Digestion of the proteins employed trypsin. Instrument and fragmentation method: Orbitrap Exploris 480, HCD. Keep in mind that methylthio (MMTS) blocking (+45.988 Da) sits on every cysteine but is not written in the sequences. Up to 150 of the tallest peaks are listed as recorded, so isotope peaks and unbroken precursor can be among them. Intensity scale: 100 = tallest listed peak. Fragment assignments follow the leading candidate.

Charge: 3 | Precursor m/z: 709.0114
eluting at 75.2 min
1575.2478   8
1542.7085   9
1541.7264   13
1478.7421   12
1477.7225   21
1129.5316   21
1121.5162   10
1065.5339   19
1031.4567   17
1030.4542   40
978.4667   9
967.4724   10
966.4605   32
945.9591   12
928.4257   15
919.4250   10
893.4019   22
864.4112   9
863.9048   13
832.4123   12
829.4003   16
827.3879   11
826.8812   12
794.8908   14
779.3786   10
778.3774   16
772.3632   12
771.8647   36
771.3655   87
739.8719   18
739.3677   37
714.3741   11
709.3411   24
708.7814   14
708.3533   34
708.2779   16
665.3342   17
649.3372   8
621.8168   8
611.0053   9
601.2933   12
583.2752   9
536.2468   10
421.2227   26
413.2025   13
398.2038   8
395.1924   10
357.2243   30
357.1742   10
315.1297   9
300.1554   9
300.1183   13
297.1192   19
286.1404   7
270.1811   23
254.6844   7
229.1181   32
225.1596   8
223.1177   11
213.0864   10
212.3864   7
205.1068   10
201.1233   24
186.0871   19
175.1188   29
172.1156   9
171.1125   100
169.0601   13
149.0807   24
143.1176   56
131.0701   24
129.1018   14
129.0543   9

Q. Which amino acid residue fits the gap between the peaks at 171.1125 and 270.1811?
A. The step is 99.0686; valine (V) has residue mass 99.0684 and matches it.

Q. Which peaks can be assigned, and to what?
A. 175.1188 y1, 421.2227 y3, 536.2468 y4, 778.3774 y6, 893.4019 y7, 1030.4542 y8, 1129.5316 y9, 621.8168 y10++, 1541.7264 y13, 771.3655 y13++, 863.9048 y15++, 928.4257 y16++, 171.1125 b2, 270.1811 b3, 357.2243 y3-CH4SO, 601.2933 y5-CH4SO, 714.3741 y6-CH4SO, 829.4003 y7-CH4SO, 966.4605 y8-CH4SO, 1065.5339 y9-CH4SO, 1477.7225 y13-CH4SO, 739.3677 y13-CH4SO++, 826.8812 y14-NH3++, 919.4250 y16-H2O++, 143.1176 a2, 186.0871 internal GQ, 201.1233 internal SI, 213.0864 internal PD, 229.1181 internal VE, 286.1404 internal VEG, 297.1192 internal EGQ-H2O, 300.1183 internal PDS, 300.1554 internal AVE, 315.1297 internal EGQ, 357.1742 internal AVEG, 413.2025 internal PDSI, 172.1156 b2 iso1, 739.8719 y13-CH4SO++ iso1, 771.8647 y13++ iso1, 772.3632 y13++ iso2, 779.3786 y6 iso1, 827.3879 y14-NH3++ iso1, 864.4112 y15++ iso1, 967.4724 y8-CH4SO iso1, 1031.4567 y8 iso1

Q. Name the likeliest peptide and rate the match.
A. VAVEGQPDSIVHDIEN[+0.9840]M[+15.9949]VR [very strong, 98%]